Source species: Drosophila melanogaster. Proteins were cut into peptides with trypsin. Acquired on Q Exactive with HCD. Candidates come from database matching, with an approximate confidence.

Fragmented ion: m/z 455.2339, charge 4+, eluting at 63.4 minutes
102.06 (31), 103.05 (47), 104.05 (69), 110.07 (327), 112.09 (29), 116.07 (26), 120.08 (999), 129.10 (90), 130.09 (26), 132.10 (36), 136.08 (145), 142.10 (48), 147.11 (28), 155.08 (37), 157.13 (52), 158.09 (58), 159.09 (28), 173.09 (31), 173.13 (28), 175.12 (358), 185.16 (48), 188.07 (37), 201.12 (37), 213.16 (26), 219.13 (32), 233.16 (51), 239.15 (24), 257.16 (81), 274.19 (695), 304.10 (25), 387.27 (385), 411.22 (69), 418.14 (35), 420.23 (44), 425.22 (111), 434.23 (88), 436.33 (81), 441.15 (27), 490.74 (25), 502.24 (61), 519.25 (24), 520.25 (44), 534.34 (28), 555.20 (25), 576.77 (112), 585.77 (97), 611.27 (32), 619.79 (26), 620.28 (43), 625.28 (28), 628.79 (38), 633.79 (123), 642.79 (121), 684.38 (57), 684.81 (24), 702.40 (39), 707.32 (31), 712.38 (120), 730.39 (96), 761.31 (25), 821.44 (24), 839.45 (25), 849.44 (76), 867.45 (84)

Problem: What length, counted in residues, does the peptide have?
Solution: Residues: 15.

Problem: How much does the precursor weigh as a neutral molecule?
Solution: (m/z − 1.00728) × 4 = 1816.906 Da.

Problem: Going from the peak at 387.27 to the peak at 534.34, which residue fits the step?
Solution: Observed difference: 147.07. Matching residue: phenylalanine (F). Residue mass: 147.07.

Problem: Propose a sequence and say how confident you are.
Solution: {"EAYRPIHMGDNFIVR": "99%"}

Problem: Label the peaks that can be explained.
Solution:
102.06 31 a1
103.05 47 none
104.05 69 imm. M
110.07 327 imm. H
112.09 29 imm. R-NH3
116.07 26 none
120.08 999 imm. F
129.10 90 none
130.09 26 none
132.10 36 none
136.08 145 imm. Y
142.10 48 none
147.11 28 none
155.08 37 none
157.13 52 none
158.09 58 y1-NH3
159.09 28 none
173.09 31 a2
173.13 28 none
175.12 358 y1
185.16 48 IV-CO internal
188.07 37 none
201.12 37 none
213.16 26 IV internal
219.13 32 none
233.16 51 none
239.15 24 none
257.16 81 y2-NH3
274.19 695 y2
304.10 25 MGD internal
387.27 385 y3
411.22 69 none
418.14 35 MGDN internal
420.23 44 none
425.22 111 b7-H2O(2+)
434.23 88 b7(2+)
436.33 81 none
441.15 27 HMGD internal
490.74 25 b8-H2O(2+)
502.24 61 b4-H2O
519.25 24 b9-H2O(2+)
520.25 44 b4
534.34 28 y4
555.20 25 none
576.77 112 b10-H2O(2+)
585.77 97 b10(2+)
611.27 32 none
619.79 26 none
620.28 43 none
625.28 28 none
628.79 38 none
633.79 123 b11-H2O(2+)
642.79 121 b11(2+)
684.38 57 none
684.81 24 none
702.40 39 none
707.32 31 b12-H2O(2+)
712.38 120 b6-H2O
730.39 96 b6
761.31 25 none
821.44 24 none
839.45 25 a7
849.44 76 b7-H2O
867.45 84 b7

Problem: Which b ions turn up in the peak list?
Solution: b4, b6, b7, b10 and b11.

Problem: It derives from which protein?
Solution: Transitional endoplasmic reticulum ATPase TER94 (TER94, Q7KN62), residues 138 to 152; number of other genes with the same peptide: 1.